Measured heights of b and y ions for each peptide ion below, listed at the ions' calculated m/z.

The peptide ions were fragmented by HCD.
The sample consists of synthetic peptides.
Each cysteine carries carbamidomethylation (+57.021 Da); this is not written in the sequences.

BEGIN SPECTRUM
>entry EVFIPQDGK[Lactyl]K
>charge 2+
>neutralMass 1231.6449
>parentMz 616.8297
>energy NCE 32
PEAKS
147.113 | 12 (y1)
229.118 | 44 (b2)
324.172 | 1 (y5²⁺)
347.229 | 6 (y2)
372.698 | 16 (y6²⁺)
376.187 | 23 (b3)
404.250 | 10 (y3)
429.240 | 3 (y7²⁺)
489.271 | 1 (b4)
519.277 | 6 (y4)
647.336 | 3 (y5)
714.382 | 1 (b6)
744.389 | 100 (y6)
857.473 | 6 (y7)
886.430 | 1 (b8)
1004.541 | 10 (y8)
END SPECTRUM

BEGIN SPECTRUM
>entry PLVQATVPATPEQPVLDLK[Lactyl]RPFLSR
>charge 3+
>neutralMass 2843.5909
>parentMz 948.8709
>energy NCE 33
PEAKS
175.119 | 8 (y1)
211.144 | 31 (b2)
310.213 | 14 (b3)
438.271 | 11 (b4)
509.308 | 9 (b5)
544.832 | 3 (y8²⁺)
610.356 | 5 (b6)
619.356 | 5 (y5)
756.948 | 5 (y12²⁺)
820.978 | 6 (y13²⁺)
934.025 | 13 (y15²⁺)
984.549 | 2 (y16²⁺)
1020.068 | 3 (y17²⁺)
1068.594 | 100 (y18²⁺)
1088.657 | 12 (y8)
1118.128 | 10 (y19²⁺)
1168.652 | 18 (y20²⁺)
1204.171 | 15 (y21²⁺)
1204.657 | 25 (b12)
1268.200 | 12 (y22²⁺)
1317.734 | 5 (y23²⁺)
1512.890 | 1 (y12)
END SPECTRUM

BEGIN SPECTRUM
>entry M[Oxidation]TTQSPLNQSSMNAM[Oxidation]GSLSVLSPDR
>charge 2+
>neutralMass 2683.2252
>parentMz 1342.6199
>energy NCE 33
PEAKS
175.119 | 61 (y1)
249.090 | 48 (b2)
350.138 | 11 (b3)
387.199 | 85 (y3)
474.231 | 100 (y4)
565.229 | 30 (b5)
587.315 | 83 (y5)
686.383 | 34 (y6)
773.415 | 53 (y7)
886.499 | 18 (y8)
1030.553 | 54 (y10)
1177.588 | 24 (y11)
1248.625 | 20 (y12)
1362.668 | 15 (y13)
1493.709 | 18 (y14)
1667.773 | 25 (y16)
END SPECTRUM